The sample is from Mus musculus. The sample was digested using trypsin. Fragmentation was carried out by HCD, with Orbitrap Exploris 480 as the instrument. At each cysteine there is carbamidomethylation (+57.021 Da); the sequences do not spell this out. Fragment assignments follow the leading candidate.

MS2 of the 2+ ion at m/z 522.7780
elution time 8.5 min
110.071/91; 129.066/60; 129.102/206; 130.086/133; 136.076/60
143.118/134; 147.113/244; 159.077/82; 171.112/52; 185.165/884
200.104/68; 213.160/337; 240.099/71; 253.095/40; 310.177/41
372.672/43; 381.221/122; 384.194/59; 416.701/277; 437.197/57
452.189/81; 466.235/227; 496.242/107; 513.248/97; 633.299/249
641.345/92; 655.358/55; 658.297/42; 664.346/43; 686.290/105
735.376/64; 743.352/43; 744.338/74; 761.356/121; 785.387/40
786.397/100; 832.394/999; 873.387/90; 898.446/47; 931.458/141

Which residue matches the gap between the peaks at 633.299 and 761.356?
The match is glutamine (Q): gap 128.057, residue mass 128.059.

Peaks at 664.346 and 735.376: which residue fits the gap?
The residue mass of alanine (A) is 71.037, which matches the gap of 71.030.

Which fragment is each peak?
147.113  y1
310.177  y2
496.242  y4
633.299  y5
761.356  y6
832.394  y7
416.701  y7++
931.458  y8
466.235  y8++
213.160  b2
664.346  b6
735.376  b7
898.446  b8
129.102  y1-H2O
130.086  y1-NH3
743.352  y6-H2O
744.338  y6-NH3
372.672  y6-NH3++
185.165  a2
143.118  int. VA-CO
171.112  int. VA
200.104  int. AQ
253.095  int. HD
452.189  int. AQHD
110.071  immonium H
136.076  immonium Y

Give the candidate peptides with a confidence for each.
* LVAQHDAYK, probability 0.99

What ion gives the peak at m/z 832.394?
Ion: y7. m/z: 832.394. Corresponds to the last 7 residues (AQHDAYK), charge 1+.